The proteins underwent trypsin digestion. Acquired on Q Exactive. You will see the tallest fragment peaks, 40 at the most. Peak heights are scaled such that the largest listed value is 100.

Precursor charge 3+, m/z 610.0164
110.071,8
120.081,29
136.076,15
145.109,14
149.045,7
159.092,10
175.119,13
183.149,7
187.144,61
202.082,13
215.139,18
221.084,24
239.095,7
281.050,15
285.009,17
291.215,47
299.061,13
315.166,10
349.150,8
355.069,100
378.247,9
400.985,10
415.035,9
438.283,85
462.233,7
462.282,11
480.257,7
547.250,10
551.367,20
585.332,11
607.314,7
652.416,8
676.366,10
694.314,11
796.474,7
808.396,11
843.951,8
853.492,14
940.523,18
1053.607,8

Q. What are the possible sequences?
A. TLFSNIVLSGGSTLFK(+144.10)
Confidence: firm

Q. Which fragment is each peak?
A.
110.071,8 ?
120.081,29 Imm-F
136.076,15 ?
145.109,14 tag ion
149.045,7 ?
159.092,10 ?
175.119,13 ?
183.149,7 ?
187.144,61 a(2)
202.082,13 internal-SN
215.139,18 b(2)
221.084,24 ?
239.095,7 ?
281.050,15 ?
285.009,17 ?
291.215,47 y(1)
299.061,13 ?
315.166,10 internal-SNI
349.150,8 internal-FSN
355.069,100 ?
378.247,9 ?
400.985,10 ?
415.035,9 ?
438.283,85 y(2)
462.233,7 internal-LFSN
462.282,11 ?
480.257,7 ?
547.250,10 ?
551.367,20 y(3)
585.332,11 ?
607.314,7 ?
652.416,8 y(4)
676.366,10 b(6)
694.314,11 ?
796.474,7 y(6)
808.396,11 ?
843.951,8 ?
853.492,14 y(7)
940.523,18 y(8)
1053.607,8 y(9)